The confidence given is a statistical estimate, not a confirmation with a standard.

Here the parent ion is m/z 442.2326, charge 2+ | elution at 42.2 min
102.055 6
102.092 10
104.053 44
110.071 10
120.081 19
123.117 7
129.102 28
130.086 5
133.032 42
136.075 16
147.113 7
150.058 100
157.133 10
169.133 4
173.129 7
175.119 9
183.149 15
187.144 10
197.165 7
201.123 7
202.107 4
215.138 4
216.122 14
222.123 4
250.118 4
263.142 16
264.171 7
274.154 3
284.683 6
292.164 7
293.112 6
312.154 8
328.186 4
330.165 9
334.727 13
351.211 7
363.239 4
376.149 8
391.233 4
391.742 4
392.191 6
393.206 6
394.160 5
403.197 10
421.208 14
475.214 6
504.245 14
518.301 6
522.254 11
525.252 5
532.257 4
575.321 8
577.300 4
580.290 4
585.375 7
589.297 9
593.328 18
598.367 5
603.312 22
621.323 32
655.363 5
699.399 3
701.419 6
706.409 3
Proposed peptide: KYETVIM, confident
Mods: none; Calculated mass: 882.4521 Da; Intensity explained: 52%; Cleavages seen: 5 of 6; Protein: FACT complex subunit spt16 (dre4, Q8IRG6); Protein's organism: Drosophila melanogaster; Precursor neutral mass: 882.451 Da; Termini: one end was not made by the enzyme; Order not shown by the fragments: K1-Y2
Explained peaks:
102.055 6 E immonium
102.092 10 ?
104.053 44 M immonium
110.071 10 ?
120.081 19 ?
123.117 7 ?
129.102 28 ?
130.086 5 ?
133.032 42 ?
136.075 16 Y immonium
147.113 7 ?
150.058 100 y1
157.133 10 ?
169.133 4 ?
173.129 7 int(TV-CO)
175.119 9 ?
183.149 15 ?
187.144 10 ?
197.165 7 ?
201.123 7 int(TV)
202.107 4 ?
215.138 4 ?
216.122 14 ?
222.123 4 ?
250.118 4 ?
263.142 16 y2
264.171 7 a2
274.154 3 b2-H2O
284.683 6 ?
292.164 7 b2
293.112 6 int(YE)
312.154 8 int(ETV-H2O)
328.186 4 ?
330.165 9 int(ETV)
334.727 13 ?
351.211 7 ?
363.239 4 ?
376.149 8 int(YET-H2O)
391.233 4 ?
391.742 4 ?
392.191 6 ?
393.206 6 ?
394.160 5 int(YET)
403.197 10 b3-H2O
421.208 14 b3
475.214 6 ?
504.245 14 b4-H2O
518.301 6 ?
522.254 11 b4
525.252 5 ?
532.257 4 ?
575.321 8 ?
577.300 4 ?
580.290 4 ?
585.375 7 ?
589.297 9 ?
593.328 18 a5
598.367 5 ?
603.312 22 b5-H2O
621.323 32 b5
655.363 5 ?
699.399 3 ?
701.419 6 ?
706.409 3 ?

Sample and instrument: The sample analysed here came from Drosophila melanogaster. Proteins were subjected to digestion with trypsin. Fragmentation: HCD; instrument: Q Exactive.